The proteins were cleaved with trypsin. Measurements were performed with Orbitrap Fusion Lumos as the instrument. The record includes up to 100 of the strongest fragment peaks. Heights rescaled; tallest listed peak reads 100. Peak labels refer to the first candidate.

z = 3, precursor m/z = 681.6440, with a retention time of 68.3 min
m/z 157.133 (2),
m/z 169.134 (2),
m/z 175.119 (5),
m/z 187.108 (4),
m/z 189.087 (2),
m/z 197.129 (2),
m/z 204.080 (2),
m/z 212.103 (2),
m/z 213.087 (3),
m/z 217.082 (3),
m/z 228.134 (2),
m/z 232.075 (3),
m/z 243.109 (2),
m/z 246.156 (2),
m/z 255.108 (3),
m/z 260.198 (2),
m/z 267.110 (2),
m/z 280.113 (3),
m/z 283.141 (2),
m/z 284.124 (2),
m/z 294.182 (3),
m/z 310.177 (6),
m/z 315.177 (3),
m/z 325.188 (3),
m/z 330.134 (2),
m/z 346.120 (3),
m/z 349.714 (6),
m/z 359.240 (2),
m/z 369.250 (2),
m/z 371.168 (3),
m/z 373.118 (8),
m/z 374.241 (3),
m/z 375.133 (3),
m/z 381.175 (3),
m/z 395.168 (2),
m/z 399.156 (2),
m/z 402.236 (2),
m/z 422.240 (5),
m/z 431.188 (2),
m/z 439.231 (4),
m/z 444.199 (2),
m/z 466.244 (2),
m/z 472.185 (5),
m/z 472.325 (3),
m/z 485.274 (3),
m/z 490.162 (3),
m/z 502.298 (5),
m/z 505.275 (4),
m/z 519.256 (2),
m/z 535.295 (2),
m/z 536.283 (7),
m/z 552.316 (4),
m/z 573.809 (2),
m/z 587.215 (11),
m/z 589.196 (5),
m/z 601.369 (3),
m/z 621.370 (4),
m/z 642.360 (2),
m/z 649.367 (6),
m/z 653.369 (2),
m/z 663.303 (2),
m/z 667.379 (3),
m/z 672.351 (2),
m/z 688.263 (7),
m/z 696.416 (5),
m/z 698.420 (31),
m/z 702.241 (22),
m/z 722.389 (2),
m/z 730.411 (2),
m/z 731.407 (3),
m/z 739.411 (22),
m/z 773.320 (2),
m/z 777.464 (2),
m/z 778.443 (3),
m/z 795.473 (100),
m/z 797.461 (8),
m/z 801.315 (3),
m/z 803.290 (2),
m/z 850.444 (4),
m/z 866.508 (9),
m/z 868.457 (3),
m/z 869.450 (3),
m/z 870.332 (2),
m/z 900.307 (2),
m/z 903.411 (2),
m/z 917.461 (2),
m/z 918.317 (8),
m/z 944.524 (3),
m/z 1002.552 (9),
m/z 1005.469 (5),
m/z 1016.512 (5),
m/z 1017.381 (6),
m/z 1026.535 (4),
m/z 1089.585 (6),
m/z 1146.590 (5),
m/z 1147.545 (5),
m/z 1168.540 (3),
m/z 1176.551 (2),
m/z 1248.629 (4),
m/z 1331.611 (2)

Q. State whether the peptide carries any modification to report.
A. Yes. Modification(s): carbamidomethylation on C5 and carbamidomethylation on C10.

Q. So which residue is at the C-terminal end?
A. Lysine, symbol K.

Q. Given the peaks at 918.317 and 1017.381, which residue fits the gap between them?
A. Observed 99.064, residue mass 99.068, matched to valine (V).

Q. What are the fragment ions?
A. 260.20 [y2], 374.24 [y3], 502.30 [y4], 601.37 [y5], 698.42 [y6], 349.71 [y6++], 795.47 [y7], 866.51 [y8], 1026.54 [y9], 217.08 [b2], 589.20 [b5], 688.26 [b6], 803.29 [b7], 918.32 [b8], 1017.38 [b9], 485.27 [y4-NH3], 778.44 [y7-NH3], 900.31 [b8-H2O], 189.09 [a2], 169.13 [internal PV-CO], 197.13 [internal PV], 204.08 [internal C[Carbamidomethyl]A-CO], 213.09 [internal DP], 228.13 [internal VQ], 232.08 [internal C[Carbamidomethyl]A], 243.11 [internal QN], 294.18 [internal PPV], 325.19 [internal PVQ], 373.12 [internal PDC[Carbamidomethyl]], 375.13 [internal DC[Carbamidomethyl]V], 422.24 [internal PPVQ], 439.23 [internal PVQN], 472.19 [internal PDC[Carbamidomethyl]V], 490.16 [internal DC[Carbamidomethyl]VD], 536.28 [internal PPVQN], 552.32 [internal PVQNI], 587.22 [internal PDC[Carbamidomethyl]VD], 649.37 [internal PPVQNI], 702.24 [internal PDC[Carbamidomethyl]VDD]

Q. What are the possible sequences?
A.
- TDPDC[Carbamidomethyl]VDDVC[Carbamidomethyl]APPVQNIK (confidence 99%)

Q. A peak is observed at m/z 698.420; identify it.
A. The m/z 698.420 peak is y6, meaning the last 6 residues (PVQNIK), charge 1+.

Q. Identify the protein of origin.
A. Peptidase S1 domain-containing protein (g.33333, A0A1B6GYI7, Cuerna arida), residues 150 to 167; it is shared, with other genes numbering 1.